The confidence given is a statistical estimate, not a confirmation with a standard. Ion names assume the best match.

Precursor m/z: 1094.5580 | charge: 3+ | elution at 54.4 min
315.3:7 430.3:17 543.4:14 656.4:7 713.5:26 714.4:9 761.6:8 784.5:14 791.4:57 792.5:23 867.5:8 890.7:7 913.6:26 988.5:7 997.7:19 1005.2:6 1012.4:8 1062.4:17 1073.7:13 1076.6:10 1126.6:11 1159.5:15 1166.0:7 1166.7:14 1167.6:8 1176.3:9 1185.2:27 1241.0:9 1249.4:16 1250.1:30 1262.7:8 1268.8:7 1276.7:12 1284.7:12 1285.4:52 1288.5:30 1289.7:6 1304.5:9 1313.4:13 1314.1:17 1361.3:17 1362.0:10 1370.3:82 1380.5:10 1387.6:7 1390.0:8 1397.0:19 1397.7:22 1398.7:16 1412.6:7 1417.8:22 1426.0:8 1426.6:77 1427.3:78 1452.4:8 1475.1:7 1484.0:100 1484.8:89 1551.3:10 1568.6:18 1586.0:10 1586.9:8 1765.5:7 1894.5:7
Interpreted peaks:
315.3  y3 +PAK
430.3  y4 +D
543.4  y5 +L
656.4  y6 +I
713.5  y7 +G
784.5  y8 +A
913.6  y9 +E
1159.5  y11 +M[Oxidation]V
1387.6  y13 +VE
1284.7  y24 2+
1390.0  y26 2+ +PL
997.7  b18 2+
1062.4  b19 2+ +E
1185.2  b21 2+ +M[Oxidation]V
1250.1  b22 2+ +E
1285.4  b23 2+ +A
1370.3  b25 2+ +GI
1426.6  b26 2+ +L
1484.0  b27 2+ +D
1568.6  b29 2+ +PA
988.5  b18-H2O 2+
1126.6  b20-H2O 2+
1176.3  b21-H2O 2+
1361.3  b25-H2O 2+
1417.8  b26-H2O 2+
1475.1  b27-H2O 2+
Proposed peptide: VKEM[Oxidation]PLGVGFNALTEEYVEM[Oxidation]VEAGILDPAK 0.90
Mods: oxidation on M4 and oxidation on M20; Calculated monoisotopic mass: 3280.6247 Da; Error: +8.4 ppm; Share of listed intensity explained: 51%; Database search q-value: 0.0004; Protein: Chaperonin GroEL (groL, A0A136WF42); Residues: 468-497; Measured neutral mass: 3280.652 Da; Residues whose order the peaks leave open: V1-M4, P5-L6, G7-Y17, M20-V21, P28-A29

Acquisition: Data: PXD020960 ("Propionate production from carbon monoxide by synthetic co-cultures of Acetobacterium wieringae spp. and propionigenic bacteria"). Species in the dataset: Acetobacterium wieringae and Anaerotignum neopropionicum DSM 3847. Peptides were produced with trypsin as the protease. Spectra were acquired by CID fragmentation; the instrument was LTQ Orbitrap. Low-resolution MS/MS; allow 0.5 m/z on fragment masses.